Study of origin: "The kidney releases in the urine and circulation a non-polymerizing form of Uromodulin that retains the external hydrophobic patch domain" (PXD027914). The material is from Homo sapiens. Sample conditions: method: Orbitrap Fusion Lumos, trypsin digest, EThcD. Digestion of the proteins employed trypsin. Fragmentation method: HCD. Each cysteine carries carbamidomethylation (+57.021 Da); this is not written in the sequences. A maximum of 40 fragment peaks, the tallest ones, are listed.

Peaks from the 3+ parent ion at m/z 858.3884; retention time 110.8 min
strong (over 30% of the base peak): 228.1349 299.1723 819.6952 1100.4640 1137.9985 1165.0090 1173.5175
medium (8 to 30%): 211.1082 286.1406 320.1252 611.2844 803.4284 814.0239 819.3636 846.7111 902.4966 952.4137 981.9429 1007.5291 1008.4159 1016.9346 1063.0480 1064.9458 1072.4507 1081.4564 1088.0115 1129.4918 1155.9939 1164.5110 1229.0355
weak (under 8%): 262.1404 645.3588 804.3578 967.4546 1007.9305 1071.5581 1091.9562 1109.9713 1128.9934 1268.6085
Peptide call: VQALEEANNDLENKIQDWYDK and a calcium ion in place of two protons (+37.947 Da), position not fixed by the fragments (weak, 40%); alternatively anything else (weak, 60%)
Measured neutral mass: 2572.143 Da
Fragment matches: b2-NH3+ 211.1082 | b2+ 228.1349 | y2+ 262.1404 | b3+ 299.1723 | y4+ 611.2844 | y15++ 952.4137 | y7+ 967.4546 | b17++ 981.9429 | y16-H2O++ 1007.9305 | y16-NH3++ 1008.4159 | y16++ 1016.9346 | y17-H2O++ 1072.4507 | y17++ 1081.4564 | y18-H2O++ 1128.9934 | y18-NH3++ 1129.4918 | y18++ 1137.9985 | y19-H2O++ 1164.5110 | y19-NH3++ 1165.0090 | y19++ 1173.5175 | y20-NH3++ 1229.0355